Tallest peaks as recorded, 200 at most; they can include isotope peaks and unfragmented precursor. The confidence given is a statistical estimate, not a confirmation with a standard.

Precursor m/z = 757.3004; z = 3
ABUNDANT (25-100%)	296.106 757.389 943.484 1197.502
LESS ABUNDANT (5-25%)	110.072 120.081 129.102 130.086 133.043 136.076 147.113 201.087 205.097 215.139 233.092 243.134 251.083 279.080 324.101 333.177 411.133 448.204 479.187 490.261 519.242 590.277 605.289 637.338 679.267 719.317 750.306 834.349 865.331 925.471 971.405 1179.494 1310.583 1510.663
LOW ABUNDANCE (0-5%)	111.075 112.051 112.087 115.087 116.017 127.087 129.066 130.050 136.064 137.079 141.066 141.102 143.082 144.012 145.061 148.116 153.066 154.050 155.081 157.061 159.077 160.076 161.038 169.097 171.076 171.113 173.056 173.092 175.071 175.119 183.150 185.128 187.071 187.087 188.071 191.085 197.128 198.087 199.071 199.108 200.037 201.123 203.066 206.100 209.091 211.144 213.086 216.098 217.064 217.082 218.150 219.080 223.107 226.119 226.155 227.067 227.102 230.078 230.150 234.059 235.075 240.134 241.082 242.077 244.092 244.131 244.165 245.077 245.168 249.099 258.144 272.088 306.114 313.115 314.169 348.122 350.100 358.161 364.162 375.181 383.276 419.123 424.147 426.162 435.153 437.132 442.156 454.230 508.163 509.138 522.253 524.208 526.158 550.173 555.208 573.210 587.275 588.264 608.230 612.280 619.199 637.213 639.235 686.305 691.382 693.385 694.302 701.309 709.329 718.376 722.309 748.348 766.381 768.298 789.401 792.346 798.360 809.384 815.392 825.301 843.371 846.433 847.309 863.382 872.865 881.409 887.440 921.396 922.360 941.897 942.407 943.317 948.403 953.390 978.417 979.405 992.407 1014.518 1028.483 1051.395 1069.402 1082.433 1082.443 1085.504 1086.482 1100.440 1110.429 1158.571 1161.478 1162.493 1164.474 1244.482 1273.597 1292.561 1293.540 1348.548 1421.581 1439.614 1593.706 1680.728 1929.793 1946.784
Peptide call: C(cam)YSDSM(ox)AELPEHDEAAN(deam)GEK
Posterior probability: 0.99
Calculated mass: 2268.8787 Da
Mass error: +0.3 ppm
Matched intensity: 59%
Backbone bonds with an ion: 16 of 19
Neutral mass: 2268.879 Da
Annotated peaks:
  147.113 y1+
  333.177 y3+
  448.204 y4+
  519.242 y5+
  590.277 y6+
  719.317 y7+
  834.349 y8+
  971.405 y9+
  1100.440 y10+
  1197.502 y11+
  1310.583 y12+
  1439.614 y13+
  1510.663 y14+
  872.865 y16++
  1946.784 y18+
  324.101 b2+
  411.133 b3+
  526.158 b4+
  129.102 y1-H2O+
  130.086 y1-NH3+
  258.144 y2-H2O+
  701.309 y7-H2O+
  953.390 y9-H2O+
  1082.433 y10-H2O+
  1179.494 y11-H2O+
  1593.706 y15-CH4SO+
  1680.728 y16-CH4SO+
  133.043 a1+
  296.106 a2+
  115.087 internal-AA-CO
  143.082 internal-AA
  145.061 internal-N(deam)G-CO
  159.077 internal-AN(deam)-CO
  173.056 internal-N(deam)G
  173.092 internal-AE-CO
  175.071 internal-SD-CO
  183.150 internal-LP-CO
  187.071 internal-AN(deam)
  191.085 internal-M(ox)A-CO
  199.108 internal-PE-CO
  201.087 internal-AE
  203.066 internal-SD
  209.091 internal-PE-H2O
  211.144 internal-LP
  215.139 internal-EL-CO
  217.064 internal-SM(ox)-H2O
  217.082 internal-DE-CO
  219.080 internal-M(ox)A
  227.067 internal-DE-H2O
  227.102 internal-PE
  235.075 internal-SM(ox)
  243.134 internal-EL
  244.092 internal-AN(deam)G
  245.077 internal-DE
  306.114 internal-SM(ox)A
  314.169 internal-AEL
  348.122 internal-M(ox)AE
  350.100 internal-DSM(ox)
  364.162 internal-PEH
  435.153 internal-SM(ox)AE
  437.132 internal-SDSM(ox)
  479.187 internal-PEHD
  608.230 internal-PEHDE
  679.267 internal-PEHDEA
  110.072 Imm-H
  136.076 Imm-Y
  111.075 Imm-H isotope
  137.079 Imm-Y isotope
  148.116 y1+ isotope

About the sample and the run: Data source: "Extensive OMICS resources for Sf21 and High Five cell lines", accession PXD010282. Organisms in this study: Spodoptera frugiperda and Trichoplusia ni. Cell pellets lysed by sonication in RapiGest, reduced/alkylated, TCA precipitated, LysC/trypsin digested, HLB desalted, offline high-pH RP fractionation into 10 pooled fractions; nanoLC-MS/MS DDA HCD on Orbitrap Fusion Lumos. Peptides were generated by digestion with trypsin. These are deconvoluted peaks, so an ion of higher charge, the precursor included, can appear at its 1+ m/z.